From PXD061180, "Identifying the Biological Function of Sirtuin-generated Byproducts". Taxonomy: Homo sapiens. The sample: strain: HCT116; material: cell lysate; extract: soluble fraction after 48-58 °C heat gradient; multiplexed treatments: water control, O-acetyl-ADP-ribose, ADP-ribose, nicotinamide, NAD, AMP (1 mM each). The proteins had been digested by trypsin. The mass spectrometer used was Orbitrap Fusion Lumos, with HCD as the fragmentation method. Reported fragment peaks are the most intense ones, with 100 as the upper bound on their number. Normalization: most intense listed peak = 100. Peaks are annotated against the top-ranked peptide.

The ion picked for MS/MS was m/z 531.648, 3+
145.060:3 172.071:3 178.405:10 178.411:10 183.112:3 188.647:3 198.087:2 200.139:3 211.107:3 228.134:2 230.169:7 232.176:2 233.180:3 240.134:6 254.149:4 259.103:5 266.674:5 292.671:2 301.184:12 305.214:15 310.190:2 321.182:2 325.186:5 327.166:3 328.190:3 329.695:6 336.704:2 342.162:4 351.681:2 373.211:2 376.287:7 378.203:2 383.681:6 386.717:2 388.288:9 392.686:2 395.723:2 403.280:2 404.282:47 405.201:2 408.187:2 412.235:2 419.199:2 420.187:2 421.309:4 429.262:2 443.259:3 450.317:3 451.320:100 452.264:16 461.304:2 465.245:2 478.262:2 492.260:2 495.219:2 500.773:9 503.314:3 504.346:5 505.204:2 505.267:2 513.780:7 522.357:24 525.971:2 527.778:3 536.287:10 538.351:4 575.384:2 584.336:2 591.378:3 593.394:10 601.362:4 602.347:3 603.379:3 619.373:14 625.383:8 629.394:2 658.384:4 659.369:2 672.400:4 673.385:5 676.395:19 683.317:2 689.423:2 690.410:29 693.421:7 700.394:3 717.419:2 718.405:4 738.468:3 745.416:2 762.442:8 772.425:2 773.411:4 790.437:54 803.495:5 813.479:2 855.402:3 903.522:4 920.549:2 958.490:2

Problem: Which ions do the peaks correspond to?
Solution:
451.320  y1
522.357  y2
593.394  y3
690.410  y4
803.495  y5
404.282  b1
619.373  b3
676.395  b4
790.437  b5
903.522  b6
575.384  y3-H2O
672.400  y4-H2O
673.385  y4-NH3
601.362  b3-H2O
602.347  b3-NH3
658.384  b4-H2O
659.369  b4-NH3
772.425  b5-H2O
773.411  b5-NH3
376.287  a1
504.346  a2
591.378  a3
762.442  a5
525.971  precursor-NH3^3
145.060  int SG
172.071  int GN
183.112  int IN(-nh3)-CO
200.139  int NI-CO
211.107  int IN(-nh3)
228.134  int NI
259.103  int SGN
305.214  tag ion

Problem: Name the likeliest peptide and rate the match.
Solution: (tmtpro)-VQSGNIN(-nh3)AAK(tmtpro) (confidence 90%)

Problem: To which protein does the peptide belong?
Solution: T-complex protein 1 subunit gamma (CCT3, P49368), residues 22 to 31.

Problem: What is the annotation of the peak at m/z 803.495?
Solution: What appears at m/z 803.495 is y5, namely the last 5 residues (INAAK), charge 1+.

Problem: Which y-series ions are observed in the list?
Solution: y1, y2, y3, y4 and y5.